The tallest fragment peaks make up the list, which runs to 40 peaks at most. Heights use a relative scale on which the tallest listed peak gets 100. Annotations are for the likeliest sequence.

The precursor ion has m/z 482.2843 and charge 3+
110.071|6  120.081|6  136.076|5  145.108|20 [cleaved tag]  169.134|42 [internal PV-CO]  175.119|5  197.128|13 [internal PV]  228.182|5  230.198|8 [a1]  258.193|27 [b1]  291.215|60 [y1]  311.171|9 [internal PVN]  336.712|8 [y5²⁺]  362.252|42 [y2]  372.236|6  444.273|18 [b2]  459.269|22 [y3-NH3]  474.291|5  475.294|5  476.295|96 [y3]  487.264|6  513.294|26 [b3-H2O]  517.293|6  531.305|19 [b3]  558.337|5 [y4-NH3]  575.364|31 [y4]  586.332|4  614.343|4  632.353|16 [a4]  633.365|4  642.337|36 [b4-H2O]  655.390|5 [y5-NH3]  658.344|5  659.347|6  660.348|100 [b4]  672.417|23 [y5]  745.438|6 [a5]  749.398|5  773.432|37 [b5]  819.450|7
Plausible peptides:
1. [iTRAQ4plex]-LWSELPVNAK[iTRAQ4plex], 0.99
Monoisotopic mass: 1443.8329 Da
Precursor error: -1.3 ppm
Matched intensity: 88%
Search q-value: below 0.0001
Protein match: EF-hand calcium-binding domain-containing protein 6 (Efcab6, Q6P1E8)
Taxon: Mus musculus

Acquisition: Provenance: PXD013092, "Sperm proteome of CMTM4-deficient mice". The analysed material came from Mus musculus. Recorded for this sample: material: sperm; itraq mix: Cmtm4 knockout and wild type. The digest was prepared with trypsin. The mass spectrometer used for acquisition was Q Exactive.